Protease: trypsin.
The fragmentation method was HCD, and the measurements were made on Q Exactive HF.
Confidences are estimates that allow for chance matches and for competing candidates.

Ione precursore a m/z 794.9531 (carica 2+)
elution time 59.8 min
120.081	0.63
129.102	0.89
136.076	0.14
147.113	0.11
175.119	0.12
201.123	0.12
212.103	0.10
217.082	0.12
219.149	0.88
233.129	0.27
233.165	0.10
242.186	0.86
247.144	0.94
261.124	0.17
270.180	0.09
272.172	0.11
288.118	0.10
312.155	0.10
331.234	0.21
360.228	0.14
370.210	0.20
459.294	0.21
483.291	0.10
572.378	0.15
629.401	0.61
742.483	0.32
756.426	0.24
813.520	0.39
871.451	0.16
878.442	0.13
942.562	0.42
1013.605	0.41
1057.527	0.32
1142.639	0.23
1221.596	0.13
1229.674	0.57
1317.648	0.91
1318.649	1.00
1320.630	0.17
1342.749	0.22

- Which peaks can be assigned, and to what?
  m/z 147.113: y1 +K
m/z 331.234: y3 +AL
m/z 459.294: y4 +Q
m/z 572.378: y5 +L
m/z 629.401: y6 +G
m/z 742.483: y7 +I
m/z 813.520: y8 +A
m/z 942.562: y9 +E
m/z 1013.605: y10 +A
m/z 1142.639: y11 +E
m/z 1229.674: y12 +S
m/z 1342.749: y13 +L
m/z 247.144: b2 +VF
m/z 360.228: b3 +L
m/z 129.102: y1-H2O
m/z 242.186: y2-H2O
m/z 219.149: a2
m/z 201.123: internal LS
m/z 217.082: internal SE
m/z 288.118: internal SEA
m/z 370.210: internal GLQA
m/z 120.081: imm(F)

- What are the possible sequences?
  - VFLSEAEAIGLQALK (99%)

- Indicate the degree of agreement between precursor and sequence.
  That is an error of +2.8 ppm, since the calculated m/z is 794.9509.

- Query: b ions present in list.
  b2 and b3.